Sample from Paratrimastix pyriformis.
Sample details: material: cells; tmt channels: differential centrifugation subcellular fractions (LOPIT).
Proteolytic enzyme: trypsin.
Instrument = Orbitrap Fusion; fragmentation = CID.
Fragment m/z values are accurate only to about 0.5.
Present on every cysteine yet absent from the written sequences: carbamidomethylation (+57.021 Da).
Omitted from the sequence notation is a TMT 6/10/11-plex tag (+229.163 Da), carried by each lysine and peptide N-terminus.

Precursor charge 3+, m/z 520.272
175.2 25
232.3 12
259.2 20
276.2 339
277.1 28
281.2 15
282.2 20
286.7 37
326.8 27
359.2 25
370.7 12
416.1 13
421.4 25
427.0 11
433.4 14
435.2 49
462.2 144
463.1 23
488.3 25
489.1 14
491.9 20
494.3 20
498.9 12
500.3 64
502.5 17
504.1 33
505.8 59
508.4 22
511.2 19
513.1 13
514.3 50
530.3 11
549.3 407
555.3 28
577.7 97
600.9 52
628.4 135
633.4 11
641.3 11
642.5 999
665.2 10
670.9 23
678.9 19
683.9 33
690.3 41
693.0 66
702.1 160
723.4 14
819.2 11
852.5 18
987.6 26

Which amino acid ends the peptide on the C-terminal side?
Arginine, symbol R.

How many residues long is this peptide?
Number of residues: 12.

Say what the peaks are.
y1: 175.2
y2: 276.2
y4: 462.2
y6: 690.3
y9: 987.6
y11^2: 600.9
b1: 359.2
b3^2: 286.7
b6^2: 435.2
b8^2: 549.3
b9^2: 577.7
b10^2: 642.5
b11^2: 693.0
y2-NH3: 259.2
b3-NH3: 555.3
b11-H2O^2: 683.9
y4 M+1: 463.1

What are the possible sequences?
EGRPAELDGETR [99%]